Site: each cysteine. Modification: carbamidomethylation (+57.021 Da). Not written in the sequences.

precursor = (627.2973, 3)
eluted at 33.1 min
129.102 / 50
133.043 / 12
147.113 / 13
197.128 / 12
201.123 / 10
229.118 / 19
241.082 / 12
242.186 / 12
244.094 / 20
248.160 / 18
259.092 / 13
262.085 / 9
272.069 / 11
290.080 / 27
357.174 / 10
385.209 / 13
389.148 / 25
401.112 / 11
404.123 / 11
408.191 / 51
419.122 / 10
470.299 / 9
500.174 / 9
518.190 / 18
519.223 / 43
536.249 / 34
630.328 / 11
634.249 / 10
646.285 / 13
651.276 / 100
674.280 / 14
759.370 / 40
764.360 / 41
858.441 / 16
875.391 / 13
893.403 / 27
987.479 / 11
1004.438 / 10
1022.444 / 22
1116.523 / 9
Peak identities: 147.11 y1 +K, 248.16 y2 +T, 408.19 y3 +C, 536.25 y4 +Q, 651.28 y5 +D, 764.36 y6 +I, 893.40 y7 +E, 1022.44 y8 +E, 242.19 b2 +IK, 470.30 b4 +VE, 630.33 b5 +C, 759.37 b6 +E, 858.44 b7 +V, 987.48 b8 +E, 1116.52 b9 +E, 129.10 y1-H2O, 519.22 y4-NH3, 634.25 y5-NH3, 875.39 y7-H2O, 1004.44 y8-H2O, 201.12 VE-CO internal, 229.12 VE internal, 241.08 EE-H2O internal, 244.09 DQ internal, 259.09 EE internal, 262.09 CT internal, 272.07 EC-H2O internal, 290.08 EC internal, 357.17 IDQ internal, 389.15 VEC internal, 401.11 ECE-H2O internal, 404.12 DQC internal, 419.12 ECE internal, 518.19 VECE internal, 133.04 Imm-C(cam)
Ranking:
#1 IKVECEVEEIDQCTK (99%)
Elemental formula: C77H130N20O30S2
Bond coverage: 12 of 14
Precursor neutral mass: 1878.870 Da
Stretches of unproven order: I1-K2, V3-E4

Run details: Sample conditions: run type: standard. These are HCD spectra. Origin: chemical peptide synthesis.